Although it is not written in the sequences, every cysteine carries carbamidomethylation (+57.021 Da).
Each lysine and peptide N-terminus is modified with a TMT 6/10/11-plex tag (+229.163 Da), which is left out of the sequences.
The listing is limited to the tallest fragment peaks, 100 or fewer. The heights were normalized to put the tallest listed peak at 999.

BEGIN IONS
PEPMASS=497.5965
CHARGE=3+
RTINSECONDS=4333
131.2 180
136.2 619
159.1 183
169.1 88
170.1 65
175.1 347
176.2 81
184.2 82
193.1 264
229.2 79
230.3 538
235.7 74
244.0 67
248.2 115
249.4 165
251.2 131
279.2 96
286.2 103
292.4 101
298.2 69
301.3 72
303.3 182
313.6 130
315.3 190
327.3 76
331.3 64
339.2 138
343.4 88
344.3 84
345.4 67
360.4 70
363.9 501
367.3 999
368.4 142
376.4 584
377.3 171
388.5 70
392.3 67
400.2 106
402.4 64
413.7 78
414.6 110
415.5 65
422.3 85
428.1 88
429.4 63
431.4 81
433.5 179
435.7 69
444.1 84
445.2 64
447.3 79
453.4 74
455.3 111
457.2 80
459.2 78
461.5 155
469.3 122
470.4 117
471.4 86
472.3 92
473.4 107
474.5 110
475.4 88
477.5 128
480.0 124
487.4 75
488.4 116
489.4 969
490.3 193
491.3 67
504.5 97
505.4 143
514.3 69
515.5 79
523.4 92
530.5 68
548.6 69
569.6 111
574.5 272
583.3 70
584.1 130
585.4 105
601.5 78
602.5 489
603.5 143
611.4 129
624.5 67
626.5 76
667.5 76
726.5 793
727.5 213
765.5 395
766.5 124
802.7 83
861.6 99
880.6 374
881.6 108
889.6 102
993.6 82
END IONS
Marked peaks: 175.1: y1, 303.3: y2, 489.4: y3, 602.5: y4, 765.5: y5, 880.6: y6, 993.6: y7, 367.3: b1, 184.2: b1²⁺, 611.4: b3, 726.5: b4, 363.9: b4²⁺, 889.6: b5, 472.3: y3-NH3, 136.2: Y immonium, 159.1: W immonium, 368.4: b1+i, 490.3: y3+i, 603.5: y4+i, 727.5: b4+i, 766.5: y5+i, 881.6: y6+i
Candidate: HMLDYLWQR (secure, 99%)
Elemental formula: C66[13C]4H104N17[15N]O16S | Calculated monoisotopic mass: 1489.7703 Da | Explained intensity: 45% | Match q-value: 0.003 | From protein: Engulfment and cell motility protein 3 (ELMO3, Q96BJ8) | Organism: Homo sapiens | Order not shown by the fragments: none

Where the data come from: The sample was prepared from Homo sapiens. The sample was digested using trypsin. Fragment spectra were generated by HCD and measured on Orbitrap Fusion. Low-resolution MS/MS; allow 0.5 m/z on fragment masses.